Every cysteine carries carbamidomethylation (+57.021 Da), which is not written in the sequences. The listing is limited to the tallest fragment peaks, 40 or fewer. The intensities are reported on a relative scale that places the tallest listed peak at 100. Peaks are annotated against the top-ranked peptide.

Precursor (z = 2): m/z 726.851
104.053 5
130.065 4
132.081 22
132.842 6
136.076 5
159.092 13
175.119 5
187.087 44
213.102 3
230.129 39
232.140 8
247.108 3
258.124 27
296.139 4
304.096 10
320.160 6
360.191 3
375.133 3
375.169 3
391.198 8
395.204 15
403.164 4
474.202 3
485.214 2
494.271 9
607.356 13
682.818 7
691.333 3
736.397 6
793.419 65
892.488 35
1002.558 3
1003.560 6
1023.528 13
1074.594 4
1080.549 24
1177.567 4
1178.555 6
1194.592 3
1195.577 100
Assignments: 104.053 = Imm-M | 136.076 = Imm-Y | 159.092 = Imm-W | 175.119 = y1 | 230.129 = a2 | 232.140 = y2 | 258.124 = b2 | 304.096 = internal-N[+0.9840]GM | 320.160 = internal-VYG | 360.191 = y6-NH3++ | 395.204 = y3 | 403.164 = internal-N[+0.9840]GMV | 494.271 = y4 | 607.356 = y5 | 682.818 = y12-NH3++ | 691.333 = y12++ | 736.397 = y6 | 793.419 = y7 | 892.488 = y8 | 1023.528 = y9 | 1080.549 = y10 | 1177.567 = y11-H2O | 1178.555 = y11-NH3 | 1195.577 = y11
Top candidate: AWN[+0.9840]GMVGELVYGR
Estimated probability: 0.99
Mods: deamidation on N3 | Theoretical neutral mass: 1451.6867 Da | Matched intensity: 78% | Cleavages seen: 12 of 12 | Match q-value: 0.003 | Observed mass: 1451.687 Da | Residues whose order the peaks leave open: none

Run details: Taxonomy: Sus scrofa domesticus. Native AMPA receptor complexes were purified from pig cerebellar synaptosomes with a GluA4-selective nanobody and analysed by label-free semi-quantitative proteomics to define core subunit and auxiliary subunit (TARP) composition. Triplicate purifications compared digitonin solubilisation, solubilisation with LMNG, and digitonin solubilisation after immunodepletion of GluA2. Conditions of this sample: material: cerebellar synaptosome AMPA receptor complexes; treatment: GluA4 nanobody (Nb74) pull-down. Proteins were digested with trypsin. The fragmentation method was HCD, and the measurements were made on Q Exactive Plus.